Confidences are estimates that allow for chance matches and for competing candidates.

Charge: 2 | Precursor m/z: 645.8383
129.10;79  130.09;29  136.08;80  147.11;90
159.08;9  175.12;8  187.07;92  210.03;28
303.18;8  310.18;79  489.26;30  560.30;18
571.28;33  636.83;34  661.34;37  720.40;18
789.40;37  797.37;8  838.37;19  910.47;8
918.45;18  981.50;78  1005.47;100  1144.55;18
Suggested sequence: EIGRDPELAYK 0.99
Formula: C57H91N15O19
Monoisotopic mass: 1289.6616 Da
Bond coverage: 5 of 10
Protein: NADP-dependent malic enzyme (maeB, Q88CU5)
Position in protein: 48-58
Organism: Pseudomonas putida
Peak identities:
129.10;79 [y1-H2O]  130.09;29 [y1-NH3]  136.08;80 [imm(Y)]  147.11;90 [y1]
159.08;9 [?]  175.12;8 [?]  187.07;92 [?]  210.03;28 [?]
303.18;8 [?]  310.18;79 [y2]  489.26;30 [?]  560.30;18 [?]
571.28;33 [b5]  636.83;34 [precursor-H2O²⁺]  661.34;37 [?]  720.40;18 [y6]
789.40;37 [?]  797.37;8 [b7]  838.37;19 [?]  910.47;8 [b8]
918.45;18 [?]  981.50;78 [b9]  1005.47;100 [?]  1144.55;18 [b10]

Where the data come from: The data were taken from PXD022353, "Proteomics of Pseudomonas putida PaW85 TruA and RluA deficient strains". The sample material stems from Pseudomonas putida KT2440. Conditions of this sample: strain: PaW85 (KT2440 isogenic); material: whole cells; genotype: wild type; medium: M9 glucose + casamino acids; time: mid-log phase. Cleavage enzyme: trypsin. Data were collected on LTQ Orbitrap XL.